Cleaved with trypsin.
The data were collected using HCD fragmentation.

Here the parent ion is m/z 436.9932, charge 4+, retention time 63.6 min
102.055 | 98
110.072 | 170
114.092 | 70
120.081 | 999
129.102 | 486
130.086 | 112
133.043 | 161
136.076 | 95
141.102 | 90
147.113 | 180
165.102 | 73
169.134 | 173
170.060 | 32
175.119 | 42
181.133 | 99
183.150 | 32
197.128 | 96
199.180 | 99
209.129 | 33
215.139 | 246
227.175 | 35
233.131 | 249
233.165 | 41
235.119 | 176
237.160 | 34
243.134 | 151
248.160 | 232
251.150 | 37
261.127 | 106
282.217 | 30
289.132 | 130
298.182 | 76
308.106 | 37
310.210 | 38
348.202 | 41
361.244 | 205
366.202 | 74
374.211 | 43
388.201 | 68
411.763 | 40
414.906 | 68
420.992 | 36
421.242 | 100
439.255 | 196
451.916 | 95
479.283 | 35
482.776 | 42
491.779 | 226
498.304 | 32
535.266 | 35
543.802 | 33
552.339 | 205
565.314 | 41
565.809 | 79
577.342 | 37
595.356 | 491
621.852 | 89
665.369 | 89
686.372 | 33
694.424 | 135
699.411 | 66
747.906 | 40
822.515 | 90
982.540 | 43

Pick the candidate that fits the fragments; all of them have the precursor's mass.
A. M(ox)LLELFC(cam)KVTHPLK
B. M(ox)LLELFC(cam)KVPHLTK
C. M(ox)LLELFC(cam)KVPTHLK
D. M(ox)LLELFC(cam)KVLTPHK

The peptide is M(ox)LLELFC(cam)KVPHLTK (B).

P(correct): 99%
Peak identities: Imm-F 120.081, y5 595.356, y1-H2O 129.102, a2 233.131, internal LT 215.139, y2 248.160, y8++ 491.779, y3 361.244, b5-CH4SO 552.339, b4-CH4SO 439.255, y1 147.113, internal PH 235.119, Imm-H 110.072, Imm-C(cam) 133.043, internal LE 243.134, y6 694.424, internal C(cam)K 289.132, y1-NH3 130.086, b2 261.127, internal LL-CO 199.180, Imm-E 102.055, b2-CH4SO 197.128, y7 822.515, y10++ 621.852, y5++ 298.182, internal C(cam)KV 388.201, y10+++ 414.906, b6-CH4SO 699.411, b3 374.211, y8 982.540, y8-H2O++ 482.776, internal PHL 348.202, y9++ 565.314, y7++ 411.763, b3-CH4SO 310.210, y5-H2O 577.342, internal FC(cam) 308.106, internal HL 251.150, precursor-CH4SO++++ 420.992, internal LL 227.175, internal FC(cam)KV 535.266, y11++ 686.372, y4 498.304